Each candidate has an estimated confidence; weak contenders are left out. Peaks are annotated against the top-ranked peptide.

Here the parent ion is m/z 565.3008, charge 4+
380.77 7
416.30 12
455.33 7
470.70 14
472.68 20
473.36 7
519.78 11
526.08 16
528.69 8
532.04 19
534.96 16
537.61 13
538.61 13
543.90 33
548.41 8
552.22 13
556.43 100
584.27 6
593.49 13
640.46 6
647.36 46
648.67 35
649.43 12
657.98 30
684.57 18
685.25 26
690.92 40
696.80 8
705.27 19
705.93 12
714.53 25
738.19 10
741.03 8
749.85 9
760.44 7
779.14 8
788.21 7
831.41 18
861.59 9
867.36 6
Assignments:
y5: 647.36
y6: 760.44
y6²⁺: 380.77
y7: 861.59
y9²⁺: 543.90
y10²⁺: 593.49
y11²⁺: 657.98
y12²⁺: 714.53
y13²⁺: 788.21
b5: 455.33
b8: 684.57
b9: 831.41
b10²⁺: 472.68
b11²⁺: 537.61
b15²⁺: 749.85
y10-H2O²⁺: 584.27
y13-H2O²⁺: 779.14
b15-H2O²⁺: 741.03
Proposed sequence: GIANVATGFLEVPQTIGQEWK
Est. probability: 99%
Formula: C103H160N26O31 | Calculated mass: 2257.1743 Da | Cleavages seen: 9 of 20 | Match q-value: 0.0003

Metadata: Sample details: run type: fraction series; organism: Methanosaeta and Candidatus Velamenicoccus archaeovorus (enrichment culture); material: cells; medium: methanogenic medium with limonene as carbon source; fraction: gel slice 10. Proteolysis: trypsin. The instrument was LTQ Orbitrap Velos, and the fragmentation method was CID. MS2 resolution: low (0.5 m/z tolerance).